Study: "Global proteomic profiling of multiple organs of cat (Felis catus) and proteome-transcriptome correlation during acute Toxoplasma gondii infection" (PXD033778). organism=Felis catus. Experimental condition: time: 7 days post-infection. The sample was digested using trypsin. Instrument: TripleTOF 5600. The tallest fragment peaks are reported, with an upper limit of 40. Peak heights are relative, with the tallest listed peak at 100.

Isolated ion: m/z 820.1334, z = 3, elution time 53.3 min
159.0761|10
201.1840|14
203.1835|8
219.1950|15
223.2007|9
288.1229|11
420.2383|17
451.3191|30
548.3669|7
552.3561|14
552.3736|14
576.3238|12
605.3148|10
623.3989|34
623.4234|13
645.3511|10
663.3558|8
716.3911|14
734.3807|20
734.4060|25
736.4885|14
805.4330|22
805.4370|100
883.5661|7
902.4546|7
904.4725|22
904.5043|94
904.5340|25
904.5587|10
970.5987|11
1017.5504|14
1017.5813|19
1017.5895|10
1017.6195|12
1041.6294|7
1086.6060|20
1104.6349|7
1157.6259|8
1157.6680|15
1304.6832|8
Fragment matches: 451.3191: y1 +K(+304.21); 552.3736: y2 +T; 623.3989: y3 +A; 736.4885: y4 +L; 883.5661: y5 +F; 970.5987: y6 +S; 1041.6294: y7 +A; 420.2383: b1 +(+304.21)-D; 576.3238: b3 +GV; 663.3558: b4 +S; 734.4060: b5 +A; 805.4370: b6 +A; 904.5043: b7 +V; 1017.5895: b8 +I; 1104.6349: b9 +S; 1304.6832: b11 +AE; 645.3511: b4-H2O; 716.3911: b5-H2O; 1086.6060: b9-H2O; 1157.6259: b10-H2O; 159.0761: internal-SA
Candidate peptides:
  (+304.21)-DGVSAAVISAELASFLATK(+304.21) (prob. 0.99)
Modifications: an iTRAQ 8-plex tag on the N-terminus and an iTRAQ 8-plex tag on K19; Molecular formula: C96[13C]14H184N26[15N]2O34; Precursor error: -6.4 ppm; Share of listed intensity explained: 63%; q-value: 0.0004; Protein's organism: Felis catus